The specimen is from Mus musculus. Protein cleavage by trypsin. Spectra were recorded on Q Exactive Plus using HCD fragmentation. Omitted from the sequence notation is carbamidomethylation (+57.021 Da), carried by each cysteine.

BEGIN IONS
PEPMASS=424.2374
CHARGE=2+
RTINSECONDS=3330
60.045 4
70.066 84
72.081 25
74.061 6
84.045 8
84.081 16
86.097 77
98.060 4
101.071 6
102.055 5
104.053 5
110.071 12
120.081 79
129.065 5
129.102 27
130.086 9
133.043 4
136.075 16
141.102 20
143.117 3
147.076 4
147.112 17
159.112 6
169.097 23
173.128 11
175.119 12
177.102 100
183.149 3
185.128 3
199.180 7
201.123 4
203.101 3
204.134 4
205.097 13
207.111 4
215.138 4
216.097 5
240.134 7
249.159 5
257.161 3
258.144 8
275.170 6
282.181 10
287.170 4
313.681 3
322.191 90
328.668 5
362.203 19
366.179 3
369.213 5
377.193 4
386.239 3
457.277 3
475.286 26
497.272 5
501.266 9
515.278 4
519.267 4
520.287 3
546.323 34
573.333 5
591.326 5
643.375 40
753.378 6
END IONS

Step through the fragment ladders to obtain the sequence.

Converting the precursor at m/z 424.2374 (2+) to neutral mass gives 846.460 Da.

y ladder as read from the C-terminus, with water plus a proton (19.018) as the base:
y1 147.112: +128.094 = K
y2 275.170: +128.058 = Q
y3 362.203: +87.033 = S
y4 475.286: +113.083 = L/I
y5 546.323: +71.037 = A
y6 643.375: +97.052 = P
Last y -> MH+ (whole peptide): 204.09 = a gap (could be F + G, in either order)

These steps get as far as (204.09 Da)PALSQK, leaving the gaps open. Read L as L or I.

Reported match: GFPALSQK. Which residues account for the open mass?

204.09: GF, 204.090 by calculation
The whole peptide comes to 846.460 Da, against 846.460 measured.

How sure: almost certain
What each peak is:
177.102: a2
322.191: y6++
70.066: imm P
120.081: imm F
86.097: imm L/I
643.375: y6
546.323: y5
129.102: y1-H2O
475.286: y4
169.097: int. PA
141.102: int. PA-CO
362.203: y3
147.112: y1
84.081: imm K-NH3
205.097: b2
173.128: int. LS-CO
282.181: int. PAL
130.086: y1-NH3
84.045: imm Q-NH3
258.144: y2-NH3
101.071: imm Q
275.170: y2
369.213: int. PALS
497.272: int. PALSQ
216.097: int. SQ
201.123: int. LS
60.045: imm S
457.277: y4-H2O
185.128: int. AL
257.161: y2-H2O
313.681: y6-NH3++